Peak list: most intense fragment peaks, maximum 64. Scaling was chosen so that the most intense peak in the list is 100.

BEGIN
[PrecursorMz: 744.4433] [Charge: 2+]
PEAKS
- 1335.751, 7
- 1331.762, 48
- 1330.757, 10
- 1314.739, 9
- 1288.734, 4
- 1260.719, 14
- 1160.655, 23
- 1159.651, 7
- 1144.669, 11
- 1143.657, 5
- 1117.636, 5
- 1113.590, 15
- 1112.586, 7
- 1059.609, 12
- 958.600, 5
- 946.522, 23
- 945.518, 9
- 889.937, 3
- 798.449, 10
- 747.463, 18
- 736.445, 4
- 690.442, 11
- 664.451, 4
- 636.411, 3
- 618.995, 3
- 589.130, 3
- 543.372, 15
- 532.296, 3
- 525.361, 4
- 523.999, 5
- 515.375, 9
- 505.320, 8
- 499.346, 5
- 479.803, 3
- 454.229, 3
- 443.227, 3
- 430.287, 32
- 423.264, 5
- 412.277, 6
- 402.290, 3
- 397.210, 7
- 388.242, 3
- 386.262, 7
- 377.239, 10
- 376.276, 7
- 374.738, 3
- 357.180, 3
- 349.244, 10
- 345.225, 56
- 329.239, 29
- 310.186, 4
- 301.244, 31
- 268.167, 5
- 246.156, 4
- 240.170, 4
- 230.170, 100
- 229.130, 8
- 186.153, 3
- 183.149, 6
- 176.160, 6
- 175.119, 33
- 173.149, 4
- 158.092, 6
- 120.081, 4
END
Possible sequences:
  (+229.16)-VTIFGPIADVAR (confident, 99%)
Chemical formula: C66[13C]4H115N16[15N]O18 | Error: +0.7 ppm | Share of listed intensity explained: 57% | Bond coverage: 8 of 11 | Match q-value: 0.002 | Organism: Canis lupus | Order not fixed by the main ion series: P6-D9
Peak assignments: y1 (175.119), y2 (246.156), y3 (345.225), y8 (798.449), y9 (945.518), y11 (1159.651), b1 (329.239), b2 (430.287), b3 (543.372), b4 (690.442), b5 (747.463), b9 (1143.657), y1-NH3 (158.092), y2-NH3 (229.130), y4-NH3 (443.227), b2-H2O (412.277), b3-H2O (525.361), a1 (301.244), a2 (402.290), a3 (515.375), GPI internal (268.167), ADVA internal (357.180), PIAD internal (397.210), immonium F (120.081), tag ion (230.170)

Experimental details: This sample is of Canis lupus familiaris origin. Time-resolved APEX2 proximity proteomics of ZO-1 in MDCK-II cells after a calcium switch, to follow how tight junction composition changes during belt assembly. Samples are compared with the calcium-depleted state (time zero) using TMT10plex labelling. Sample details: strain: MDCK-II. Digestion: trypsin. Instrument: Orbitrap Fusion Lumos.